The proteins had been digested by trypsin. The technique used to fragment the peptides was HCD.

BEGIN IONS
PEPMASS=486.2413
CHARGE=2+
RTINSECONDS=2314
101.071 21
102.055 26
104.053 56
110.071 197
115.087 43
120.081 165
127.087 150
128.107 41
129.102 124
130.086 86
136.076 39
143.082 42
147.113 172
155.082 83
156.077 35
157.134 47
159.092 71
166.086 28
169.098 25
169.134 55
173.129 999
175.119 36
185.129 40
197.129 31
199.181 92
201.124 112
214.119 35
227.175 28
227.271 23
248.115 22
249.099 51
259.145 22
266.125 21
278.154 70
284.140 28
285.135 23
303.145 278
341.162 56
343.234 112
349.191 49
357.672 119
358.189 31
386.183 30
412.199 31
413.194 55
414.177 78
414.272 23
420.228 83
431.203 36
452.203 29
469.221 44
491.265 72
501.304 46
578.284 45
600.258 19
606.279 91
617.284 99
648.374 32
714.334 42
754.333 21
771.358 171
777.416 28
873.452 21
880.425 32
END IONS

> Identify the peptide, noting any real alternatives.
{"SIGPWQHF": "confident"}

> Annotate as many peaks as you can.
101.07 = Imm-Q, 110.07 = Imm-H, 120.08 = Imm-F, 127.09 = internal-GP-CO, 155.08 = internal-GP, 159.09 = Imm-W, 166.09 = y_1, 173.13 = a_2, 201.12 = b_2, 266.13 = internal-QH, 284.14 = internal-PW, 285.14 = y_2-H2O, 303.15 = y_2, 341.16 = internal-GPW, 357.67 = y_5++, 386.18 = y_6++, 412.20 = internal-PWQ, 413.19 = y_3-H2O, 414.18 = y_3-NH3, 431.20 = y_3, 452.20 = internal-WQH, 469.22 = internal-GPWQ, 600.26 = y_4-NH3, 617.28 = y_4, 714.33 = y_5, 754.33 = y_6-NH3, 771.36 = y_6

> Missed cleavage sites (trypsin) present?
No site was missed.

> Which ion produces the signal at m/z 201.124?
At m/z 201.124: b_2, corresponding to the first 2 residues (SI), charge 1+.

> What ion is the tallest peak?
m/z 173.129 is assigned as a_2, that is, the first 2 residues (SI), charge 1+, minus CO.